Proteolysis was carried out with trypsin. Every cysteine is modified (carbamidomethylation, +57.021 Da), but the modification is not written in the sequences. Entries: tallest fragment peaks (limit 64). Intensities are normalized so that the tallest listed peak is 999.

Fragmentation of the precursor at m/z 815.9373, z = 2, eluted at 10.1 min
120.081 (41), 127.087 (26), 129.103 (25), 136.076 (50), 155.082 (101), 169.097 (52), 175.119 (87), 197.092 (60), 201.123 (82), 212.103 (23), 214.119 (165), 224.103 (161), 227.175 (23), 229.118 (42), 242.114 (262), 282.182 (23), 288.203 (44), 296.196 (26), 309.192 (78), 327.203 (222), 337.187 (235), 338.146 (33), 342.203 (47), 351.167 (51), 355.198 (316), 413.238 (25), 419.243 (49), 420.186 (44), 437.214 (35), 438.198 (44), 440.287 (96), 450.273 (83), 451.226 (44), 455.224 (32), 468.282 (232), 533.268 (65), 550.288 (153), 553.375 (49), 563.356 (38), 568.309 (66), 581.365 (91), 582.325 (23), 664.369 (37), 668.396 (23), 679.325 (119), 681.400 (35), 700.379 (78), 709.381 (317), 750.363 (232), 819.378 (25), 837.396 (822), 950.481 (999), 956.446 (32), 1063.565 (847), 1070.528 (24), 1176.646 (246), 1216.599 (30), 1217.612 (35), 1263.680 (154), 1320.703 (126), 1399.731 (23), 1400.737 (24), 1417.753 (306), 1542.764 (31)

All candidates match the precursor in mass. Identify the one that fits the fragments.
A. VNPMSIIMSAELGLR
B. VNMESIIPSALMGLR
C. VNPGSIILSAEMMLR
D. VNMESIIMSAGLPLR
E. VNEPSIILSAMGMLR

Choose C, VNPGSIILSAEMMLR. Counting the matched b and y ions gives 6 for A, 5 for B, 18 for C, 5 for D and 6 for E.

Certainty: 0.99
Marked peaks: {"950.481": "y(8)", "1063.565": "y(9)", "837.396": "y(7)", "709.381": "y(13)^2+", "355.198": "internal PGSI", "1417.753": "y(13)", "242.114": "internal PGS", "1176.646": "y(10)", "750.363": "y(6)", "468.282": "internal PGSII", "214.119": "b(2)", "224.103": "internal PGS-H2O", "1263.680": "y(11)", "550.288": "y(4)", "1320.703": "y(12)", "679.325": "y(5)", "155.082": "internal PG", "581.365": "internal PGSIIL", "175.119": "y(1)", "201.123": "internal SI", "700.379": "y(13)-H2O^2+", "568.309": "b(6)", "197.092": "b(2)-NH3", "351.167": "b(4)-NH3", "419.243": "y(3)", "438.198": "b(5)-NH3", "288.203": "y(2)", "664.369": "b(7)-NH3", "437.214": "b(5)-H2O", "681.400": "b(7)", "455.224": "b(5)", "127.087": "internal PG-CO", "819.378": "y(7)-H2O", "1400.737": "y(13)-NH3", "212.103": "internal NP", "227.175": "internal II"}